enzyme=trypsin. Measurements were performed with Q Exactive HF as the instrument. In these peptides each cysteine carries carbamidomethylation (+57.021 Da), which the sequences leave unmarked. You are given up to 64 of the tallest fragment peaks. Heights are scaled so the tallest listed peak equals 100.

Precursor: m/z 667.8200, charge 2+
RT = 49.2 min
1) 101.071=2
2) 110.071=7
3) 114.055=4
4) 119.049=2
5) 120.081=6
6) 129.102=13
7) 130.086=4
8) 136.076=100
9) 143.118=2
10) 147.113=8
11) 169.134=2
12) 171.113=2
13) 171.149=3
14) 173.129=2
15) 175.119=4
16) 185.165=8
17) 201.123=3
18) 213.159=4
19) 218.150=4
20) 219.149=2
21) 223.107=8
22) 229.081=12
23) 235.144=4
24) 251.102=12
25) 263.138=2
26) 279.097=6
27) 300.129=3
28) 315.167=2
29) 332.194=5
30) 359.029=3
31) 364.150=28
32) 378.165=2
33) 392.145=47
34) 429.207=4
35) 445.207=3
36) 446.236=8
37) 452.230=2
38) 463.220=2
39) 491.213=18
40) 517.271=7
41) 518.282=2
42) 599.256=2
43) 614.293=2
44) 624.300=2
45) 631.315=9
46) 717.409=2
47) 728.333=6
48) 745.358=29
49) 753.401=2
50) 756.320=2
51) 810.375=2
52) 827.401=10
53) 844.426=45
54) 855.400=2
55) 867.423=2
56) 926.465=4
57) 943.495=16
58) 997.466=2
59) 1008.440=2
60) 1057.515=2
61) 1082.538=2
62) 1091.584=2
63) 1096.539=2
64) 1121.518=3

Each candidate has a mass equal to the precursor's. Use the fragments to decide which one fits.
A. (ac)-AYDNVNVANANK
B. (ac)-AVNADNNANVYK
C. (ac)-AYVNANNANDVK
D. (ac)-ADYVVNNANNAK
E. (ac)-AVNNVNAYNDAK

Answer: D
Matches among the b and y ions: 7 for A, 2 for B, 2 for C, 13 for D and 3 for E.

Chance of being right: 99%
Annotated peaks: [(147.113, "y1"), (218.150, "y2"), (332.194, "y3"), (446.236, "y4"), (517.271, "y5"), (631.315, "y6"), (745.358, "y7"), (844.426, "y8"), (943.495, "y9"), (114.055, "b1"), (229.081, "b2"), (392.145, "b3"), (491.213, "b4"), (129.102, "y1-H2O"), (130.086, "y1-NH3"), (201.123, "y2-NH3"), (315.167, "y3-NH3"), (429.207, "y4-NH3"), (614.293, "y6-NH3"), (728.333, "y7-NH3"), (827.401, "y8-NH3"), (926.465, "y9-NH3"), (364.150, "a3"), (463.220, "a4"), (235.144, "internal-YV-CO"), (251.102, "internal-DY-CO"), (263.138, "internal-YV"), (279.097, "internal-DY"), (300.129, "internal-NNA"), (378.165, "internal-DYV"), (136.076, "Y immonium")]